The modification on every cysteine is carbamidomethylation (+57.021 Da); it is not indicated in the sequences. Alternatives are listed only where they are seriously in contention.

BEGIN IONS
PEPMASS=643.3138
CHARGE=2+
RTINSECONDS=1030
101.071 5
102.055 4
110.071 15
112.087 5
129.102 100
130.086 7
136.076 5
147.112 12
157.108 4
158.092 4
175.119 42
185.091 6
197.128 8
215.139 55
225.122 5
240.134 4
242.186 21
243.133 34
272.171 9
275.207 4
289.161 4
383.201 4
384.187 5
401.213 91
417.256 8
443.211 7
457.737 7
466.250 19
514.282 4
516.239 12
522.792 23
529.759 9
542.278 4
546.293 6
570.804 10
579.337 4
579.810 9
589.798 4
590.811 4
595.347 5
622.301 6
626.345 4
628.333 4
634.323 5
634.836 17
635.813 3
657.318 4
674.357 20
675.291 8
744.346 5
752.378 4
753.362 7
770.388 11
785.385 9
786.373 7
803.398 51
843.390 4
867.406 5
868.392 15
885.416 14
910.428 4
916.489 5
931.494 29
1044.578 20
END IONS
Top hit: RRNDLDDPER (probable, 90%)
Molecular formula: C50H84N20O20
Calculated monoisotopic mass: 1284.6171 Da
Precursor error: -3.1 ppm
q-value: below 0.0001
Protein match: Splicing factor 3B subunit 3 (SF3B3, Q15393)
Taxon: Homo sapiens
Residues whose order the peaks leave open: R1-D4, L5-D6, P8-E9
Explained peaks: E immonium at 102.055; R-NH3 immonium at 112.087; y1-H2O at 157.108; y1-NH3 at 158.092; y1 at 175.119; y3-H2O at 383.201; y3-NH3 at 384.187; y3 at 401.213; b7++ at 443.211; a4 at 514.282; y4 at 516.239; b4 at 542.278; y6 at 744.346; b6-H2O at 752.378; b6-NH3 at 753.362; b6 at 770.388; b7-H2O at 867.406; b7-NH3 at 868.392; b7 at 885.416
Probably mixed in: EILKEQENRK, charge 2, m/z 643.86; its peaks: y1 at 147.112; b2 at 243.133; y3 at 417.256; y5 at 674.357; y6 at 803.398; y7 at 931.494; y8 at 1044.578

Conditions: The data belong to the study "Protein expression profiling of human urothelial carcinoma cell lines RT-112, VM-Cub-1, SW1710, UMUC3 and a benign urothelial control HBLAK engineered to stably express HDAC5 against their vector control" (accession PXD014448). Biological source: Homo sapiens. Conditions of this sample: strain: VM-CUB-1; material: cultured cells; genotype: HDAC5 overexpression (lentiviral); health: urothelial carcinoma; medium: DMEM GlutaMAX with 10% fetal calf serum. Digested with trypsin. The instrument in this experiment was Q Exactive; ions were fragmented by HCD.